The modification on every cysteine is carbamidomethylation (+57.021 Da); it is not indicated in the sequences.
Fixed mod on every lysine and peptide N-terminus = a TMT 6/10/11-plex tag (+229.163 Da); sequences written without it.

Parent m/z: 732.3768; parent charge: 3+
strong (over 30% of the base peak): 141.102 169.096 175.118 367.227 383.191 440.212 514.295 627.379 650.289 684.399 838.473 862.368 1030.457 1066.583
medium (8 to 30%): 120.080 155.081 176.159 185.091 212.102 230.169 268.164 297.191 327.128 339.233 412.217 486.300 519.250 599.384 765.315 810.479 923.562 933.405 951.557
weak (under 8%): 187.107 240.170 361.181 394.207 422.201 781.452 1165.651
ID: HFIGPGLDVPAPDMGTGER (prob. 0.99)
Modified residues: only the fixed ones
Formula: C94[13C]4H152N25[15N]O29S
Theoretical neutral mass: 2194.1044 Da
Mass error: +1.9 ppm
Backbone bonds with an ion: 16 of 18
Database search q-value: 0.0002
Precursor neutral mass: 2194.109 Da
Residues the ladder does not order: G15-T16, G17-E18
Fragment ions:
mz,ion
1030.457,y(10)
1066.583,b(8)
862.368,y(8)
627.379,b(3)
684.399,b(4)
514.295,b(2)
650.289,y(6)
838.473,b(6)
367.227,b(1)
383.191,internal PGLD
141.102,internal PA-28
169.096,internal PA
175.118,y(1)
155.081,internal GP
599.384,a(3)
212.102,internal GPG
230.169,whole tag
923.562,a(7)
765.315,y(7)
519.250,y(5)
933.405,y(9)
486.300,a(2)
268.164,internal IGP
810.479,a(6)
120.080,immonium F
951.557,b(7)
339.233,a(1)
781.452,b(5)
361.181,y(3)
1165.651,b(9)

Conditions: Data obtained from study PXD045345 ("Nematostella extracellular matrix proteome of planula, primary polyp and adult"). Sample from Nematostella vectensis. Recorded for this sample: material: decellularized mesoglea (extracellular matrix). Proteolytic enzyme: trypsin. Data were collected on Q Exactive.